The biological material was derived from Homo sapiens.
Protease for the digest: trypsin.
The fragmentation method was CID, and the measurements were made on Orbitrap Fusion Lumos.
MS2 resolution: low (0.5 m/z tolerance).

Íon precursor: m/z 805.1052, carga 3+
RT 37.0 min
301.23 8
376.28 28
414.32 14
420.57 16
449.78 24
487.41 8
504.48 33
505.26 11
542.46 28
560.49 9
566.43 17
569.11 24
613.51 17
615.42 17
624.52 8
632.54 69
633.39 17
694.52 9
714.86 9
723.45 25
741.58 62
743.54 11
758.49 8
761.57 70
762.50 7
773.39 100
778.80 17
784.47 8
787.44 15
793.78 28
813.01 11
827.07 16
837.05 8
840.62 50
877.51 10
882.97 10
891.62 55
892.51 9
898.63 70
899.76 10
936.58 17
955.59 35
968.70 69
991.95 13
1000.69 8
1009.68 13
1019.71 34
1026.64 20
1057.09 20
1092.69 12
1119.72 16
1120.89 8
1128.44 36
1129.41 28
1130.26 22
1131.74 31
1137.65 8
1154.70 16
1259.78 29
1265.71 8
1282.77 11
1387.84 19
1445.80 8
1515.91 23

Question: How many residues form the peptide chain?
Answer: Peptide length = 16 residues.

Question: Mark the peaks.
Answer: [(301.23, "b1+"), (376.28, "y1+"), (414.32, "b2+"), (487.41, "y2-NH3+"), (504.48, "y2+"), (542.46, "b3+"), (566.43, "b8++"), (613.51, "b4+"), (632.54, "y3+"), (633.39, "y3+ isotope"), (694.52, "b10++"), (723.45, "y9++ or b5-H2O+"), (741.58, "b5+"), (743.54, "y4-H2O+"), (758.49, "b11++"), (761.57, "y4+"), (762.50, "y4+ isotope"), (787.44, "y10++"), (827.07, "b12++"), (837.05, "y11++"), (840.62, "b6+"), (891.62, "b13++"), (898.63, "y5+"), (899.76, "y5+ isotope"), (936.58, "y13++"), (955.59, "b14++"), (968.70, "b7+"), (1000.69, "y14++"), (1009.68, "y6-NH3+"), (1019.71, "b15++"), (1026.64, "y6+"), (1057.09, "y15++"), (1131.74, "b8+"), (1137.65, "y7-NH3+"), (1154.70, "y7+"), (1259.78, "b9+"), (1265.71, "y8-NH3+"), (1282.77, "y8+"), (1387.84, "b10+"), (1445.80, "y9+"), (1515.91, "b11+")]

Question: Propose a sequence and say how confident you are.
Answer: (+229.16)-ALQAQVQYQQQHEQQK(+229.16) [0.99]

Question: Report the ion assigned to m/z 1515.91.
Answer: The identity of the m/z 1515.91 peak is b11+: the first 11 residues (ALQAQVQYQQQ), charge 1+.

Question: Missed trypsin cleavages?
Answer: No, none.